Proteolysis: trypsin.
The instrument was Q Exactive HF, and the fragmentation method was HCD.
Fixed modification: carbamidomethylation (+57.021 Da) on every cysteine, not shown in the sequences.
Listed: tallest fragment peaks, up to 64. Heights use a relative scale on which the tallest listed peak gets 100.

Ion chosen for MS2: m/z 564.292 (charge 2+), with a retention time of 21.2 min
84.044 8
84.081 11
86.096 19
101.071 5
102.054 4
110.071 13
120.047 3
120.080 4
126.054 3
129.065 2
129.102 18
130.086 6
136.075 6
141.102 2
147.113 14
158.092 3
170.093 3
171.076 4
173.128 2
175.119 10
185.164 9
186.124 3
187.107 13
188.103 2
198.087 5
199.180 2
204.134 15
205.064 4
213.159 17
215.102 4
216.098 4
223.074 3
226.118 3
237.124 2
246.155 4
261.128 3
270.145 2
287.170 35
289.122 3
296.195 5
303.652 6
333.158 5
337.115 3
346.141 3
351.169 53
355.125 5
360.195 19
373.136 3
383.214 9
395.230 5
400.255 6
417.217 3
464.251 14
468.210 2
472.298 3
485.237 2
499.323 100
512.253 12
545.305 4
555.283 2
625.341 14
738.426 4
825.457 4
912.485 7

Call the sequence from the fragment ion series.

Precursor: m/z 564.292; charge: 2+; neutral mass: 1126.569 Da.

y series, C-terminal end first, starting from the mass of water plus a proton (19.018):
y1 175.119: +156.101 = R
y2 246.155: +71.036 = A
y3 383.214: +137.059 = H
y4 512.253: +129.039 = E
y5 625.341: +113.088 = L/I
y6 738.426: +113.085 = L/I
y7 825.457: +87.031 = S
y8 912.485: +87.028 = S
Last y ion to MH+: 215.09 = a gap that may be N + T, or Q + S (this step gives no order)

So far the sequence reads [215.09]SSLLEHAR, with masses in place of the unread parts. I and L are not distinguished.

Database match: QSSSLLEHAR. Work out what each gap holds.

QS weighs 215.091, for the gap of 215.09.
Its calculated mass is 1126.573 Da, and the precursor gives 1126.569.

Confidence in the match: 0.99
Fragment ions: 84.044 = E-H2O immonium, 86.096 = L/I immonium, 101.071 = a1, 102.054 = E immonium, 110.071 = H immonium, 158.092 = y1-NH3, 175.119 = y1, 188.103 = a2, 198.087 = b2-H2O, 216.098 = b2, 246.155 = y2, 373.136 = b4-NH3, 383.214 = y3, 485.237 = b5-H2O, 512.253 = y4, 555.283 = p-H2O²⁺, 625.341 = y5, 738.426 = y6, 825.457 = y7, 912.485 = y8